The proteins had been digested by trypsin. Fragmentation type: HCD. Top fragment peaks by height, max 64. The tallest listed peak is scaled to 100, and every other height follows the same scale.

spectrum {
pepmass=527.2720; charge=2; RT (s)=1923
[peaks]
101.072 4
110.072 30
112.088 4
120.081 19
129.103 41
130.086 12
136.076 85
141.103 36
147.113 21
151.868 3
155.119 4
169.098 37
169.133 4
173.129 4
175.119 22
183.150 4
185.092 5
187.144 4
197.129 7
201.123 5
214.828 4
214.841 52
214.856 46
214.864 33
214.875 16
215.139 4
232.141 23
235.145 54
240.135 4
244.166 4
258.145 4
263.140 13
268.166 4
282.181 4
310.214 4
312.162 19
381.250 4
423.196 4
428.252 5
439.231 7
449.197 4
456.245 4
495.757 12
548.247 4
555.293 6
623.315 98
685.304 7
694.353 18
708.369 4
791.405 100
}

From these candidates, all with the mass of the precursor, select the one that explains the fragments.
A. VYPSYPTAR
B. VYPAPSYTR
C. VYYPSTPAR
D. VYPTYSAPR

Chosen: B (VYPAPSYTR). Matched b and y fragment ions: 4 for A, 7 for B, 3 for C and 4 for D.

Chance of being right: 99%
Identified fragments:
ion	m/z
imm. R-NH3	112.088
imm. Y	136.076
int. PA-CO	141.103
int. PA	169.098
y1	175.119
int. PS	185.092
a2	235.145
b2	263.140
y5 2+	312.162
y3	439.231
y5	623.315
y6	694.353
y7	791.405